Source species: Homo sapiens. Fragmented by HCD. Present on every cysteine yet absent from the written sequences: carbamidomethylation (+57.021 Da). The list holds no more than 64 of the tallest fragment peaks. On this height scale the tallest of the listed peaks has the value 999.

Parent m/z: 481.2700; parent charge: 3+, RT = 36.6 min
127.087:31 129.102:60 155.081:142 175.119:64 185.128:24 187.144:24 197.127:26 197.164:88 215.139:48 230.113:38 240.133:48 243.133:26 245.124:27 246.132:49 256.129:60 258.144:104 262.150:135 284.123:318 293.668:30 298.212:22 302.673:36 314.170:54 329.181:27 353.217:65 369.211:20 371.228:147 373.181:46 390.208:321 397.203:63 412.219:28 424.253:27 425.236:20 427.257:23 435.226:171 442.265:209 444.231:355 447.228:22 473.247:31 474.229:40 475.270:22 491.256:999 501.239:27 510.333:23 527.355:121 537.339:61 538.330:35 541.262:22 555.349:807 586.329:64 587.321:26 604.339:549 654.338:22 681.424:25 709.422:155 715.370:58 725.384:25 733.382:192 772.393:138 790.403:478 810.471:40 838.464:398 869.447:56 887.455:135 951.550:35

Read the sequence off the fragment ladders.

Since the precursor at m/z 481.2700 has charge 3+, its neutral mass is 1440.788 Da.

y ions: C-terminus first, starting mass water plus a proton (19.018):
y1 175.119: +156.101 = R
y2 262.150: +87.031 = S
y3 390.208: +128.058 = Q
y4 491.256: +101.048 = T
y5 604.339: +113.083 = L/I
y6 733.382: +129.043 = E
y7 790.403: +57.021 = G
y8 887.455: +97.052 = P
MH+ minus the last y ion: 554.34 = a gap, not read here

We read the b series from the N-terminus, starting from a proton (1.007):
b2 258.144: +257.137 = maybe E + K, or R + T; order not shown
b3 371.228: +113.084 = L/I
b4 442.265: +71.037 = A
b5 555.349: +113.084 = L/I
b7 709.422: +154.073 = maybe G + P; order not shown
b8 838.464: +129.042 = E
b9 951.550: +113.086 = L/I

Partial sequence: (257.137 Da)LALPGELTQSR. L is written for L/I.

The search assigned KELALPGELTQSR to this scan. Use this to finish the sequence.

257.137: KE, 257.138 by calculation
The whole peptide comes to 1440.794 Da, against 1440.788 measured.

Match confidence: 0.99
Annotated peaks: 127.087 = PG-CO internal, 155.081 = PG internal, 175.119 = y1+, 185.128 = LA internal, 187.144 = LT-CO internal, 197.127 = LT-H2O internal, 215.139 = LT internal, 230.113 = TQ internal, 240.133 = b2-H2O+, 243.133 = EL internal, 245.124 = y2-NH3+, 246.132 = y4++, 258.144 = b2+, 262.150 = y2+, 284.123 = PGE internal, 293.668 = y5-H2O++, 298.212 = LAL internal, 302.673 = y5++, 314.170 = ELA internal, 353.217 = b3-H2O+, 371.228 = b3+, 373.181 = y3-NH3+, 390.208 = y3+, 424.253 = b4-H2O+, 425.236 = b4-NH3+, 427.257 = ELAL internal, 435.226 = y8-H2O++, 442.265 = b4+, 444.231 = y8++, 473.247 = y4-H2O+, 474.229 = y4-NH3+, 475.270 = precursor-H2O+++, 491.256 = y4+, 527.355 = a5+, 537.339 = b5-H2O+, 555.349 = b5+, 586.329 = y5-H2O+, 604.339 = y5+, 681.424 = a7+, 709.422 = b7+, 715.370 = y6-H2O+, 733.382 = y6+, 772.393 = y7-H2O+, 790.403 = y7+, 810.471 = a8+, 838.464 = b8+, 869.447 = y8-H2O+, 887.455 = y8+, 951.550 = b9+